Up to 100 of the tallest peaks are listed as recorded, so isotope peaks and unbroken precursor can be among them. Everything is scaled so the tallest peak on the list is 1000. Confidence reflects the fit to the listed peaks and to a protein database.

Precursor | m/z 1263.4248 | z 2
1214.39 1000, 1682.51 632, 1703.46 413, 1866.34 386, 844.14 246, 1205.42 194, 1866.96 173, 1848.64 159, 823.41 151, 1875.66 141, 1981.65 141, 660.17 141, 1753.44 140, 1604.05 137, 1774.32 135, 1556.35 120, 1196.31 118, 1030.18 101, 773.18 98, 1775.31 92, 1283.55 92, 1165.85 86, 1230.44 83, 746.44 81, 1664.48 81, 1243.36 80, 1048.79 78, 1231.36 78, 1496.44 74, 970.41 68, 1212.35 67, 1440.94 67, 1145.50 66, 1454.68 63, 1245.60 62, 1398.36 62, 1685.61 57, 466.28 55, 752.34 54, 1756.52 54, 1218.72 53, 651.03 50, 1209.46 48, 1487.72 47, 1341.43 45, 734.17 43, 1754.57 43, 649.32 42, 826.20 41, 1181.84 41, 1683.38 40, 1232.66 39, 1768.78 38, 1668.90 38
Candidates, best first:
1) YQLDMTAFDS[Phospho]EDGEALDDDS[Phospho]E [0.99]
Modifications: phosphorylation on S10 and phosphorylation on S20
Molecular formula: C97H142N22O51P2S
Monoisotopic mass: 2524.8390 Da
Precursor mass error: -1.6 ppm
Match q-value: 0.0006
Measured neutral mass: 2524.835 Da
Order not shown by the fragments: Y1-M5, D9-E11, G13-E14, D18-E21
Ion assignments: 660.17 = y5; 773.18 = y6; 844.14 = y7; 1030.18 = y9; 1145.50 = y10; 1556.35 = y13; 1703.46 = y14; 1774.32 = y15; 1875.66 = y16; 651.03 = b5; 752.34 = b6; 823.41 = b7; 970.41 = b8; 1496.44 = b12; 1682.51 = b14; 1753.44 = b15; 1866.34 = b16; 1981.65 = b17; 746.44 = y7-H3PO4; 826.20 = y7-H2O; 1756.52 = y15-H2O; 734.17 = b6-H2O; 1283.55 = b11-H3PO4; 1398.36 = b12-H3PO4; 1664.48 = b14-H2O; 1768.78 = b16-H3PO4; 1848.64 = b16-H2O; 1214.39 = parent-H3PO4^2; 1683.38 = b14 isotope; 1754.57 = b15 isotope; 1775.31 = y15 isotope

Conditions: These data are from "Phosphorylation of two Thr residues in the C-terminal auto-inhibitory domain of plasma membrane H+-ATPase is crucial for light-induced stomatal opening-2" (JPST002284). Sample species: Arabidopsis thaliana. Cleavage enzyme: trypsin. The experiment used LTQ Orbitrap as its mass spectrometer. MS2 resolution: low (0.5 m/z tolerance).